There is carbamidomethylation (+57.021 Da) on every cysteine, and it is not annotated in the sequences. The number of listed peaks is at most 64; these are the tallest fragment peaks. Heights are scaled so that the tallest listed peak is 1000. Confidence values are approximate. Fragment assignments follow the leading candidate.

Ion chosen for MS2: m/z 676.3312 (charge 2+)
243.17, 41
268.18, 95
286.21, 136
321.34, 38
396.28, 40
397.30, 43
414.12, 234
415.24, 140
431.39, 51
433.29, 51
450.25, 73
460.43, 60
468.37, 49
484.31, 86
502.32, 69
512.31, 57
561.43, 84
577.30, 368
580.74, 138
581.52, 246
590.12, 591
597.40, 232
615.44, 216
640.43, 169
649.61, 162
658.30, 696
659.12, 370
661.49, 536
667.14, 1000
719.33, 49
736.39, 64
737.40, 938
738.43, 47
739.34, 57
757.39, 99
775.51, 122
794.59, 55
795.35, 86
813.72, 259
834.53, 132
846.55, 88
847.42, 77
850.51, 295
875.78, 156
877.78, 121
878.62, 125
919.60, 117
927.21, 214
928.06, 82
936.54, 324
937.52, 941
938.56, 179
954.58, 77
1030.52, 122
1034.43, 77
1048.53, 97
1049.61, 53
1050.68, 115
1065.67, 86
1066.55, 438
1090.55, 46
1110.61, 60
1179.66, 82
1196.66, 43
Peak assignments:
y4: 577.30
y5 +C: 737.40
y6 +L: 850.51
y7 +S: 937.52
y8 +E: 1066.55
y9 +L: 1179.66
y9²⁺: 590.12
b4: 415.24
b5 +S: 502.32
b6 +L: 615.44
b7 +C: 775.51
y3-H2O: 396.28
y5-H2O: 719.33
y7-H2O²⁺: 460.43
y9-H2O²⁺: 581.52
b5-H2O: 484.31
b6-H2O: 597.40
b7-H2O: 757.39
b3-H2O or y2-H2O: 268.18
y2 or b3: 286.21
b9-H2O or y8-H2O: 1048.53
precursor-H2O²⁺: 667.14
y5 isotope: 738.43
Top hit: ATLESLCYQTR[Label:13C(6)15N(4)]
Assignment confidence: 99%
Other contenders: none
Modified residues: a heavy SILAC label on R11; Molecular formula: C50[13C]6H92N12[15N]4O20S; Calculated mass: 1350.6477 Da; Mass error: +0.1 ppm; Cleavages seen: 6 of 10; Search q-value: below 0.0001; Measured neutral mass: 1350.648 Da; Order taken from the database: A1-T2, Y8-R11

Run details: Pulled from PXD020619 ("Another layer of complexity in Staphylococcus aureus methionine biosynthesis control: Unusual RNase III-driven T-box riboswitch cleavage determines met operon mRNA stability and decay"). The biological source of the sample is Staphylococcus aureus subsp. aureus str. Newman. Experimental condition: strain: Newman; material: cells; medium: chemically defined medium without methionine; treatment: methionine addition after methionine deprivation; dose: 10 mM methionine. Protein cleavage by trypsin. Fragment m/z values are accurate only to about 0.5.